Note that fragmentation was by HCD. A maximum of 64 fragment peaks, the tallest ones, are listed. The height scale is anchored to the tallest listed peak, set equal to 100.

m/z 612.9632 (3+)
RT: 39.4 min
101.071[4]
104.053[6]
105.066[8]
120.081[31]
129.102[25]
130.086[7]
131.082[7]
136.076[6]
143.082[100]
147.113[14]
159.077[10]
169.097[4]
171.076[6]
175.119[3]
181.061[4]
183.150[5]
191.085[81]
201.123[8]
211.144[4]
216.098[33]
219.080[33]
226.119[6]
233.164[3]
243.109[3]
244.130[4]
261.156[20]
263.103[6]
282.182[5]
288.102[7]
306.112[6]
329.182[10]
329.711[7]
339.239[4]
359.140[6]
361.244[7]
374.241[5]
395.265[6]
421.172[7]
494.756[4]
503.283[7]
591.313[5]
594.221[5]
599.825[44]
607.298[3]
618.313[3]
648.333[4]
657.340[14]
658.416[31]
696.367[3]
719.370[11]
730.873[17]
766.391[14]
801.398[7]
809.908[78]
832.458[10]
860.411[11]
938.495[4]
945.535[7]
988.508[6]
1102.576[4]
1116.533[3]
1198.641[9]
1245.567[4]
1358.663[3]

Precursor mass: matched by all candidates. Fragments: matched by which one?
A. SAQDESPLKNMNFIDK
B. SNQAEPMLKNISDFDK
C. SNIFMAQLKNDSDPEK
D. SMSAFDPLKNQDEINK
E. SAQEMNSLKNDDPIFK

Best fit: D

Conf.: 0.99
Annotation: 101.071 -> immonium Q; 104.053 -> immonium M; 120.081 -> immonium F; 129.102 -> y1-H2O+; 130.086 -> y1-NH3+; 131.082 -> y2++; 147.113 -> y1+; 159.077 -> internal-SA; 183.150 -> internal-PL-CO; 191.085 -> a2+; 211.144 -> internal-PL; 219.080 -> b2+; 243.109 -> internal-NQ; 244.130 -> y2-NH3+; 261.156 -> y2+; 263.103 -> internal-FD; 288.102 -> b3-H2O+; 306.112 -> b3+; 339.239 -> internal-PLK; 359.140 -> b4-H2O+; 374.241 -> y3+; 421.172 -> internal-SAFD; 494.756 -> y8++; 503.283 -> y4+; 591.313 -> y10-NH3++; 599.825 -> y10++; 618.313 -> y5+; 648.333 -> y11-H2O++; 657.340 -> y11++; 696.367 -> internal-PLKNQD; 730.873 -> y12++; 766.391 -> y13++; 801.398 -> y14-NH3++; 809.908 -> y14++; 860.411 -> y7+; 988.508 -> y8+; 1198.641 -> y10+